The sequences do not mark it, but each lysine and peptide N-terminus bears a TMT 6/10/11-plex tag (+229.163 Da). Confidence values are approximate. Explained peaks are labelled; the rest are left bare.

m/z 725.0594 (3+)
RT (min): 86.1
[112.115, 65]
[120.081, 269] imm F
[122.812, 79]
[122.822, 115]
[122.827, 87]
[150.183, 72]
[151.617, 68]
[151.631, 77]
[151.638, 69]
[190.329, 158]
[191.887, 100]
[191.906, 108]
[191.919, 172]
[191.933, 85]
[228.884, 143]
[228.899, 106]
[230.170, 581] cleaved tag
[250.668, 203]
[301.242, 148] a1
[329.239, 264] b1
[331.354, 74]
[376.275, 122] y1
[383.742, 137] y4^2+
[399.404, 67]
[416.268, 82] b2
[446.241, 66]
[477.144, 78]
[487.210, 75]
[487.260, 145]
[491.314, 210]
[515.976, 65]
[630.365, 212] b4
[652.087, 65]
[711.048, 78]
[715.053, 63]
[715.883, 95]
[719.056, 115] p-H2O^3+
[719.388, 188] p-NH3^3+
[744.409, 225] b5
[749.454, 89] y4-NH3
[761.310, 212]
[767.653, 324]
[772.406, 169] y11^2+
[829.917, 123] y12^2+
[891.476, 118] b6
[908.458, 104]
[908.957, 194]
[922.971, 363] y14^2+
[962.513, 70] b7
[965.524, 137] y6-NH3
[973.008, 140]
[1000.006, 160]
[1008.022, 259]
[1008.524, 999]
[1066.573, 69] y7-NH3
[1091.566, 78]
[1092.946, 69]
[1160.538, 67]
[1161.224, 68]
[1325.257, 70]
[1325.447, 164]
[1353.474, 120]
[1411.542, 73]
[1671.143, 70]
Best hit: VSVDNFAQTSEAYRK 0.99
Molecular formula: C90[13C]8H155N23[15N]2O30
Monoisotopic mass: 2172.1581 Da
Precursor mass error: -0.8 ppm
Backbone bonds with an ion: 9 of 14
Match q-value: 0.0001
Source protein: Isoleucine--tRNA ligase (ileS, A0AAP8J2S6)
Organism: Lacticaseibacillus rhamnosus
Measured neutral mass: 2172.156 Da
Order not fixed by the main ion series: Q8-E11, A12-R14

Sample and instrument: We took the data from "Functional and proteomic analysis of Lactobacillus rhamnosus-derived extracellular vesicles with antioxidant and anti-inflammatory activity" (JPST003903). The sample analysed here came from Lacticaseibacillus rhamnosus. The proteins underwent trypsin digestion. Fragmentation mode: HCD.